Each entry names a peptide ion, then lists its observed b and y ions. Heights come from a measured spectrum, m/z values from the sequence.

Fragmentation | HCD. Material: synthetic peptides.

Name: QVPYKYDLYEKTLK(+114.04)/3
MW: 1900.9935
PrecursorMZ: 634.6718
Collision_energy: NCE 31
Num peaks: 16
228.13 25 b2
261.16 35 y1
374.24 13 y2
448.25 1 y6^2
475.29 7 y3
603.38 11 y4
707.88 26 y10^2
732.43 17 y5
789.41 8 y11^2
821.43 2 b13^2
837.94 100 y12^2
895.49 17 y6
1008.57 8 y7
1123.60 8 y8
1286.66 10 y9
1414.76 8 y10

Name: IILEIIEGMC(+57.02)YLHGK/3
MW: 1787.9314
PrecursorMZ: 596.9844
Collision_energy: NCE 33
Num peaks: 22
147.11 11 y1
204.13 28 y2
227.18 100 b2
340.26 8 b3
341.19 60 y3
389.19 3 y6^2
454.28 17 y4
469.30 30 b4
483.22 6 y8^2
547.74 16 y9^2
582.39 10 b5
604.28 11 y10^2
617.34 16 y5
660.83 17 y11^2
725.35 3 y12^2
777.37 34 y6
781.89 12 y13^2
908.41 12 y7
965.43 86 y8
1094.48 88 y9
1207.56 54 y10
1320.64 16 y11

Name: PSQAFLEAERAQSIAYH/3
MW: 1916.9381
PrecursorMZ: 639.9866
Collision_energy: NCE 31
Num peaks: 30
156.08 100 y1
185.09 16 b2
313.15 16 b3
319.14 27 y2
384.19 15 b4
390.18 15 y3
473.25 2 y8^2
503.26 6 y4
531.26 4 b5
537.77 1 y9^2
573.29 12 y10^2
590.29 5 y5
637.81 12 y11^2
644.34 3 b6
664.83 4 b12^2
694.35 18 y12^2
708.35 7 b13^2
764.89 1 b14^2
767.89 22 y13^2
773.38 2 b7
789.39 2 y7
800.41 4 b15^2
803.40 25 y14^2
844.42 1 b8
867.43 14 y15^2
910.95 28 y16^2
945.49 2 y8
1145.57 3 y10
1274.61 2 y11
1387.70 2 y12

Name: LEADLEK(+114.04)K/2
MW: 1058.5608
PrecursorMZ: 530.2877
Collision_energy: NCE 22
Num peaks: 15
147.11 3 y1
243.13 63 b2
314.17 10 b3
389.25 8 y2
409.22 7 y6^2
429.20 8 b4
473.75 7 y7^2
518.29 11 y3
542.28 5 b5
631.38 12 y4
671.32 4 b6
746.40 21 y5
817.44 100 y6
913.46 4 b7
946.48 14 y7

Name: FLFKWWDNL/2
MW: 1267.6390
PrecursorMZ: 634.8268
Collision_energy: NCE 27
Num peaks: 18
132.10 7 y1
246.14 16 y2
261.16 55 b2
361.17 5 y3
408.23 6 b3
504.75 2 y7^2
512.26 5 b7^2
536.32 6 b4
547.25 4 y4
569.28 6 b8^2
722.40 12 b5
733.33 7 y5
861.43 17 y6
908.48 14 b6
1008.49 100 y7
1023.51 30 b7
1121.58 10 y8
1137.55 12 b8

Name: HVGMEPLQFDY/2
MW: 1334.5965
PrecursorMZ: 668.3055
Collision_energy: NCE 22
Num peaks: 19
182.08 31 y1
237.13 2 b2
297.11 48 y2
326.15 10 b6^2
382.69 12 b7^2
425.20 5 b4
444.18 39 y3
446.72 26 b8^2
520.26 15 b9^2
554.24 60 b5
572.24 11 y4
577.77 14 b10^2
651.29 5 b6
764.38 45 b7
782.37 22 y6
892.43 100 b8
911.41 3 y7
1039.50 46 b9
1154.53 30 b10

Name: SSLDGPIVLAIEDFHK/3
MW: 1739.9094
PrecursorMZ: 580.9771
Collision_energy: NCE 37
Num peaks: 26
147.11 13 y1
175.07 60 b2
284.17 79 y2
288.16 2 b3
394.70 5 y6^2
403.18 5 b4
430.22 2 y7^2
431.24 53 y3
460.20 6 b5
486.76 4 y8^2
536.30 2 y9^2
546.27 37 y4
557.26 5 b6
641.36 5 y11^2
669.87 1 y12^2
670.34 11 b7
675.31 55 y5
769.41 8 b8
788.39 61 y6
859.43 100 y7
972.51 93 y8
1071.58 49 y9
1184.67 7 y10
1281.72 2 y11
1338.74 2 y12
1453.77 1 y13

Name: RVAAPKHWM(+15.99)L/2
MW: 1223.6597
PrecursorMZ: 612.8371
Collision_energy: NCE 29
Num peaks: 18
256.18 2 b2
279.14 18 y2
327.21 6 b3
380.73 17 b7^2
398.25 29 b4
465.22 31 y3
473.77 100 b8^2
495.30 2 b5
547.29 58 b9^2
602.28 34 y4
623.40 70 b6
730.37 2 y5
760.46 69 b7
827.42 13 y6
898.46 2 y7
946.54 12 b8
969.50 2 y8
1068.57 2 y9